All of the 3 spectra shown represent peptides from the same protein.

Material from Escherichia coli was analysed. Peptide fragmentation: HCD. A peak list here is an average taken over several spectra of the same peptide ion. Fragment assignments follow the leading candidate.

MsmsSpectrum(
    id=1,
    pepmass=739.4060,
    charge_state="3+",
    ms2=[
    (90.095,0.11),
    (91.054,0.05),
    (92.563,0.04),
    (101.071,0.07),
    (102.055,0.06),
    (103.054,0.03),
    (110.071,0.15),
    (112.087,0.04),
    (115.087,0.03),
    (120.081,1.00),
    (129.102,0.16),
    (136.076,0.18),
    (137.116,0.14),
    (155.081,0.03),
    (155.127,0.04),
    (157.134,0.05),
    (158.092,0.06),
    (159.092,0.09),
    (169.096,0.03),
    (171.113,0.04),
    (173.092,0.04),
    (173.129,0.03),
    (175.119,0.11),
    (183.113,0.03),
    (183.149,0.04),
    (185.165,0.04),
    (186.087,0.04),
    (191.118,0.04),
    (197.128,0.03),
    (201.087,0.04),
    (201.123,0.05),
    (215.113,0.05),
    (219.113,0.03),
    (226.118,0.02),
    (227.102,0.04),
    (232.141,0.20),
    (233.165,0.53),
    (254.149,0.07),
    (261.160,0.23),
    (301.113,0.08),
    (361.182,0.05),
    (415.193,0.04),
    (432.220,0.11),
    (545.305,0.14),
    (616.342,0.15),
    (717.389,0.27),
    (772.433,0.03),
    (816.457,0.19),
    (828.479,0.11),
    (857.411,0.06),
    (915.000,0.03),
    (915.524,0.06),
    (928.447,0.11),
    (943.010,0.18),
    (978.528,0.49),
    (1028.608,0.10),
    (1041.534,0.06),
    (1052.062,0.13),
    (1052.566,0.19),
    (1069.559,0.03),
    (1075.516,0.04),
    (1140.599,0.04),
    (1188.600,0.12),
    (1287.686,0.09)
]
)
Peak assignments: 120.081 (imm. F); 233.165 (a(2)); 978.528 (y(20)^2); 717.389 (y(7)); 261.160 (b(2)); 232.141 (y(2)); 816.457 (y(8)); 1052.566 (y(21)^2 M+1); 943.010 (y(19)^2); 616.342 (y(6)); 545.305 (y(5)); 1052.062 (y(21)^2); 1188.600 (b(12)); 828.479 (y(16)^2); 432.220 (y(4)); 175.119 (y(1)); 1028.608 (y(10)); 1287.686 (y(13)); 301.113 (int AGGD); 102.055 (imm. E); 915.524 (y(9)); 158.092 (y(1)-17); 201.123 (int VT); 215.113 (y(2)-17); 361.182 (y(3)); 191.118 (int FA-28); 173.092 (int TA); 415.193 (y(4)-17); 186.087 (int AGG); 112.087 (imm. R-17); 201.087 (int AE); 183.113 (int VT-18); 155.081 (int TA-18); 219.113 (int FA); 173.129 (int VT-28)
Best match: IFAGGDIVRGSDLVVTAIAEGR (99%)

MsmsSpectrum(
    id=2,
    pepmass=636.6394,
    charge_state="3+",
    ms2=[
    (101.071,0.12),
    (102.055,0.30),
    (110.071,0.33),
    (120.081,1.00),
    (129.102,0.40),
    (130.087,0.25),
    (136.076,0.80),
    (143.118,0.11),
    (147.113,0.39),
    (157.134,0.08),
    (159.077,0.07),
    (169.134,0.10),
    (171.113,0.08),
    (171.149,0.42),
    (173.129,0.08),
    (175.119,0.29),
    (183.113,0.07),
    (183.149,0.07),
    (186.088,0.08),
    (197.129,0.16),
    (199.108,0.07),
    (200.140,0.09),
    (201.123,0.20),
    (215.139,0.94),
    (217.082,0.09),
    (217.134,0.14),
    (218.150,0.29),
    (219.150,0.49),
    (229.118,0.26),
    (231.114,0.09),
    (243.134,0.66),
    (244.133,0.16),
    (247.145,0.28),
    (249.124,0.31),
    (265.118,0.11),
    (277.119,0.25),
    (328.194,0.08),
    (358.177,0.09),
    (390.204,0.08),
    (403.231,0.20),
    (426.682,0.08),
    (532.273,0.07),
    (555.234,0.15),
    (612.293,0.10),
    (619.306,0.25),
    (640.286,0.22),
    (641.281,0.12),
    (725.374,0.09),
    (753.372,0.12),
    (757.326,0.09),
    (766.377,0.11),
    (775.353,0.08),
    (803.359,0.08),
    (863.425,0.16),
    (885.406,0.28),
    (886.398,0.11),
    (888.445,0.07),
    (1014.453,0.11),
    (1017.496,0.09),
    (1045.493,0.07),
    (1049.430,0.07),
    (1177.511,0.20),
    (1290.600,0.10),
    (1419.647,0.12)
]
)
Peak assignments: 120.081 (imm. F); 215.139 (a(2)); 136.076 (imm. Y); 243.134 (b(2)); 219.150 (int FV-28); 129.102 (y(1)-18); 147.113 (y(1)); 249.124 (int EF-28); 102.055 (imm. E); 218.150 (y(2)); 247.145 (int FV); 229.118 (int VE); 130.087 (y(1)-17); 619.306 (y(6)); 277.119 (int EF); 403.231 (y(4)); 1177.511 (y(10)); 201.123 (y(2)-17); 244.133 (b(2) M+1); 863.425 (y(8)); 101.071 (imm. Q); 1419.647 (y(12)); 766.377 (y(7)); 1014.453 (y(9)); 1290.600 (y(11)); 1017.496 (a(8)); 217.082 (int SE); 200.140 (y(2)-18); 328.194 (y(3)-18); 186.088 (int GQ); 390.204 (b(3)); 1045.493 (b(8)); 532.273 (y(5))
Best match: IEFVEIYEPFSEGQAK and a sodium ion in place of a proton (+21.982 Da), position not fixed by the fragments (99%)

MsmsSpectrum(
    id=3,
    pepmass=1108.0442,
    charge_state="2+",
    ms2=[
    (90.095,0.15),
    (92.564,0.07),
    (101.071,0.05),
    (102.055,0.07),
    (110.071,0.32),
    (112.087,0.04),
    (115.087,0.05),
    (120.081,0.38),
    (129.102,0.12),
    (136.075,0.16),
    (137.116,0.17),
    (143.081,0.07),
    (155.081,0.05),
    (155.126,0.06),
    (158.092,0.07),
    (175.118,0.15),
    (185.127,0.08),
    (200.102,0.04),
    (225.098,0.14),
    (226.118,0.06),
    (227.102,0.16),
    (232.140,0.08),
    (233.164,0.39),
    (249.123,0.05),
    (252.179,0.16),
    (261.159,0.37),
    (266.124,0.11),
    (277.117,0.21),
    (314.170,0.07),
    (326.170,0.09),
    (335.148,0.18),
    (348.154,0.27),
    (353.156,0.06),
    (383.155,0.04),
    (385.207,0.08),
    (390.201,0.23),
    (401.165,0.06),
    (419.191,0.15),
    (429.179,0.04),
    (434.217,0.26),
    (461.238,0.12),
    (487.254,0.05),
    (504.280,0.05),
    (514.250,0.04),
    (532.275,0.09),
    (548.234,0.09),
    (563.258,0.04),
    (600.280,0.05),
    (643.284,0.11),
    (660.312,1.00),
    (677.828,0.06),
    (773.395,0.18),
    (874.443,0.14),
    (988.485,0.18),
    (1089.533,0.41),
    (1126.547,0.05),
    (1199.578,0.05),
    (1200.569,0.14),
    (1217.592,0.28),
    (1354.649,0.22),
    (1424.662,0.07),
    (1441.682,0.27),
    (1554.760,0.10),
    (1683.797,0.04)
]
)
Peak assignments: 660.312 (y(6)); 1089.533 (y(10)); 233.164 (a(2)); 120.081 (imm. F); 261.159 (b(2)); 110.071 (imm. H); 1217.592 (y(11)); 348.154 (int FEA); 1441.682 (y(13)); 434.217 (y(4)); 390.201 (b(3)); 1354.649 (y(12)); 277.117 (int FE); 773.395 (y(7)); 335.148 (y(3)); 988.485 (y(9)); 227.102 (int PE); 419.191 (int FEAA); 175.118 (y(1)); 874.443 (y(8)); 225.098 (int SH); 1200.569 (y(11)-17); 461.238 (b(4)); 266.124 (int HQ); 1554.760 (y(14)); 532.275 (b(5)); 326.170 (int PEV); 385.207 (int AAEL); 232.140 (y(2)); 314.170 (int AEL); 102.055 (imm. E); 143.081 (int AA); 158.092 (y(1)-17); 677.828 (y(12)^2); 353.156 (int SHQ); 401.165 (int EAAE); 1199.578 (y(11)-18); 504.280 (a(5)); 1126.547 (b(10)); 101.071 (imm. Q); 115.087 (int AA-28); 249.123 (int FE-28); 112.087 (imm. R-17); 1683.797 (y(15)); 563.258 (y(5)); 429.179 (int PEVC)
Best match: IFEAAELSHQTNTLPEVCGR (99%)

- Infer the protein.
  Glutamate synthase [NADPH] small chain (gltD, P09832).

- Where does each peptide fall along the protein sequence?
  IEFVEIYEPFSEGQAK (26-41), IFEAAELSHQTNTLPEVCGR (77-96), IFAGGDIVRGSDLVVTAIAEGR (439-460).

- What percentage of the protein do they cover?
  Out of 472 residues, 58; that is 12%.